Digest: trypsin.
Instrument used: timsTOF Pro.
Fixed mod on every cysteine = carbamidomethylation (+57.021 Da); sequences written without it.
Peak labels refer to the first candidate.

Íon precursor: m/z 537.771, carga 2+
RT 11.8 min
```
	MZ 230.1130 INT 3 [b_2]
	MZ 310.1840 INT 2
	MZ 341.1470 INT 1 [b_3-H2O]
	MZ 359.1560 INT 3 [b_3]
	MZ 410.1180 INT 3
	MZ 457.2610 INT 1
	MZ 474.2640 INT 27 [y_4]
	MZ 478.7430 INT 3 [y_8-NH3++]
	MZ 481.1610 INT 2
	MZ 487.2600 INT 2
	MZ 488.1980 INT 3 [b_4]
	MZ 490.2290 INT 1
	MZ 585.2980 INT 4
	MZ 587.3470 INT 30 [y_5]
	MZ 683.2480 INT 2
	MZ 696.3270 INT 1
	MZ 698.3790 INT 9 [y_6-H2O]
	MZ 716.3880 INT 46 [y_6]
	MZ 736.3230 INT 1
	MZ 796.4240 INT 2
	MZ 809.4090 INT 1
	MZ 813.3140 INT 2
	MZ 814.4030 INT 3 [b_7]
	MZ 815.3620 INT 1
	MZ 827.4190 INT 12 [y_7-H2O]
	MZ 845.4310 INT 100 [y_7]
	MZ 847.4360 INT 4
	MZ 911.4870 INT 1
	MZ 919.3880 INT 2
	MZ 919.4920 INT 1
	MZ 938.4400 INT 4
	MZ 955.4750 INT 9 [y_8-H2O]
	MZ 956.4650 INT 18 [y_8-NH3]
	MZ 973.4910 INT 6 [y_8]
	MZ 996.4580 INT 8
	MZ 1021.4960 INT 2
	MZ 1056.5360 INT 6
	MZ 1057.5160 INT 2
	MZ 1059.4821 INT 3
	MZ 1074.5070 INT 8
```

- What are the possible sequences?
  1. TQEELGRIE	confident, 99%

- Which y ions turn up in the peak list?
  y4, y5, y6, y7 and y8.

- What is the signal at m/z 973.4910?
  Peak m/z 973.4910 -> y_8: the last 8 residues (QEELGRIE), charge 1+.

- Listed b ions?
  b2, b3, b4 and b7.